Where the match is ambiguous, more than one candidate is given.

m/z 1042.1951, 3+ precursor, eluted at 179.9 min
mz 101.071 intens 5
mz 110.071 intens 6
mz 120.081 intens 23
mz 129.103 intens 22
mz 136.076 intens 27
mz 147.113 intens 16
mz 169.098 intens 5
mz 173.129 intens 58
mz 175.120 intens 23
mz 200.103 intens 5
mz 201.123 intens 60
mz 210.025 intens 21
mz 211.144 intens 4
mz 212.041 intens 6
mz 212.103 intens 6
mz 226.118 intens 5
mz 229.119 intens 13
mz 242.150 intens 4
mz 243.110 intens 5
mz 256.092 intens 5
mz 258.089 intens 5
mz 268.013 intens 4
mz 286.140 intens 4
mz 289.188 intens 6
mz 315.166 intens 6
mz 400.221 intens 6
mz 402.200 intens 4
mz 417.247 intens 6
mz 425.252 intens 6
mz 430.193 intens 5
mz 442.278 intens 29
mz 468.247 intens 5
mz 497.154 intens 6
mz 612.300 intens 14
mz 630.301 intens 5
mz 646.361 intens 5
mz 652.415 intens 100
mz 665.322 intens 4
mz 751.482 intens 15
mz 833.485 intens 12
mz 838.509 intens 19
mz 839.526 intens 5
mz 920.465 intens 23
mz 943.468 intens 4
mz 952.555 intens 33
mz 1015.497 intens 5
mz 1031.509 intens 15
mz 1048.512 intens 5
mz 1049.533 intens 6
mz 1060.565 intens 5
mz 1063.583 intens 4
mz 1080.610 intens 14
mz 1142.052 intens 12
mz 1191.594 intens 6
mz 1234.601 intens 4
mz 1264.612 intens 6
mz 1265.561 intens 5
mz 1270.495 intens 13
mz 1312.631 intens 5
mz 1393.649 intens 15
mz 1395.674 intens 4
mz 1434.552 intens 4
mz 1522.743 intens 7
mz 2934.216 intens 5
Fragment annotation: imm. Q (101.071), imm. F (120.081), y1-18 (129.103), imm. Y (136.076), y1 (147.113), a2 (173.129), b2 (201.123), int. LDG (286.140), y3 (289.188), int. GSGL (315.166), y4-17 (400.221), y4 (417.247), b5-18 (468.247), b7-18 (612.300), b7 (630.301), y6-17 (646.361), y8 (920.465), y9-17 (1031.509), y9 (1048.512), y20(2+) (1142.052), y21(2+) (1191.594), y11 (1264.612), y12 (1393.649)
Best hit: SLLDGSGLVGYAQ(deam)EVLKETDQPC(cam)FVQAAK
Confidence in the match: 55%
Other contenders: SLLDGSGLVGYAQEVLKETDQPC(cam)FVQAAK as its M+1 isotope, 35%
Protein match: Tripartite motif-containing protein 46 (TRIM46, Q7Z4K8) | Organism: Homo sapiens | Precursor neutral mass: 3123.563 Da

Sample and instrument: Biological source: Homo sapiens. The sample: material: purified centrosomes; extract: centrosome fraction; method: nanoLC-MS/MS, Q Exactive. Protease used: trypsin. Fragmentation method: HCD.